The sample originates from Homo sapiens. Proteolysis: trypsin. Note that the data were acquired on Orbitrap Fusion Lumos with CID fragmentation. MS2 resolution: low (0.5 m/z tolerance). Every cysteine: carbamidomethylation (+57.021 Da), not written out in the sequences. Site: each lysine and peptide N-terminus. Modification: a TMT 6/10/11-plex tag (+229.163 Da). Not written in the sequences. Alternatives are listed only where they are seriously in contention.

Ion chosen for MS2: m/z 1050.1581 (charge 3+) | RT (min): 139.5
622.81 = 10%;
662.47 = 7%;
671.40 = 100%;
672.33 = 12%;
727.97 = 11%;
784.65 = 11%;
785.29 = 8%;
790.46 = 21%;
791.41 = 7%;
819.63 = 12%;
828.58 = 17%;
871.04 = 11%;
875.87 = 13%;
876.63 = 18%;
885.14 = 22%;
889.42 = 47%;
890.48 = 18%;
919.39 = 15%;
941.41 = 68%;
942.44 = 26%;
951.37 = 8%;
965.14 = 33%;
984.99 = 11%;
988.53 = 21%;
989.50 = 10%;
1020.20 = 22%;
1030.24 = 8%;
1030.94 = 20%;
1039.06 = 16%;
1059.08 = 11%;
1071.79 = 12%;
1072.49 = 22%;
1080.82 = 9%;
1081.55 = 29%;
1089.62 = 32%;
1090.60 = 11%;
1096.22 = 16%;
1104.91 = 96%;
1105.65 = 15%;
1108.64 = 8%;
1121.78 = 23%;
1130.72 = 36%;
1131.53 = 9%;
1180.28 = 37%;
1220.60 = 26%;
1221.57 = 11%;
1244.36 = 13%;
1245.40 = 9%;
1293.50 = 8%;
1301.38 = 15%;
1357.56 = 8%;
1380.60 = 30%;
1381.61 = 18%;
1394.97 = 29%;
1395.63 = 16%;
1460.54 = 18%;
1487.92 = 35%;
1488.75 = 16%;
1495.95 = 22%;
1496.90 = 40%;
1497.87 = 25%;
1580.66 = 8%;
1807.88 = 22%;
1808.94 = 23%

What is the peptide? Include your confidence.
MGFCTDREDINSLCMTVVQNLMER, near certain, 99%

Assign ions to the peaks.
  662.47 y_5
  671.40 b_9^2
  727.97 b_10^2
  790.46 y_6
  828.58 b_12^2
  875.87 b_13-H2O^2
  885.14 b_13^2
  889.42 y_7
  890.48 y_7 M+1
  941.41 b_6
  942.44 b_6 M+1
  965.14 b_14^2
  988.53 y_8
  989.50 y_8 M+1
  1030.94 b_15^2
  1089.62 y_9
  1090.60 y_9 M+1
  1104.91 y_18^2
  1130.72 b_17^2
  1180.28 b_18^2
  1220.60 y_10
  1221.57 y_10 M+1
  1244.36 b_19^2
  1301.38 b_20^2
  1380.60 y_11
  1381.61 y_11 M+1
  1394.97 y_23^2
  1487.92 b_23^2
  1580.66 y_13
  1807.88 y_15
  1808.94 y_15 M+1

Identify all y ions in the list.
y5, y6, y7, y8, y9, y10, y11, y13, y15, y18 and y23.

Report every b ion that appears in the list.
b6, b9, b10, b12, b13, b14, b15, b17, b18, b19, b20 and b23.

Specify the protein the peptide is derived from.
Hydroxymethylglutaryl-CoA synthase, cytoplasmic (HMGCS1, Q01581), residues 56 to 79.

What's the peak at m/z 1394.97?
m/z 1394.97, ion y_23^2, the last 23 residues (GFCTDREDINSLCMTVVQNLMER), charge 2+.